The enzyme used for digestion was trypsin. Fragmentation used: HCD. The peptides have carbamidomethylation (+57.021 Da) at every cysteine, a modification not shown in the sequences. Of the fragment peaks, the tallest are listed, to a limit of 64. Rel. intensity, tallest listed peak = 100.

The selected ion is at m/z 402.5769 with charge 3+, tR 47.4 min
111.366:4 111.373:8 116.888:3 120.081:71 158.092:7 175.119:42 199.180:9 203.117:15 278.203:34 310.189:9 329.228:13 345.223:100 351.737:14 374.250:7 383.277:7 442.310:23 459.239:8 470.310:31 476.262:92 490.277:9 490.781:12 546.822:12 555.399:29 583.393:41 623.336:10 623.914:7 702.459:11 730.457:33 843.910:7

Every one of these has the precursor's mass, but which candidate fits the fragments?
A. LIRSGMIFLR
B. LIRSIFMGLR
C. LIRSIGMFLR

Selected: B, LIRSIFMGLR.

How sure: 99%
Ions assigned: 175.12 -> y1, 345.22 -> y3, 476.26 -> y4, 623.34 -> y5, 490.28 -> y8++, 546.82 -> y9++, 383.28 -> b3, 470.31 -> b4, 583.39 -> b5, 730.46 -> b6, 158.09 -> y1-NH3, 459.24 -> y4-NH3, 199.18 -> a2, 442.31 -> a4, 555.40 -> a5, 120.08 -> immonium F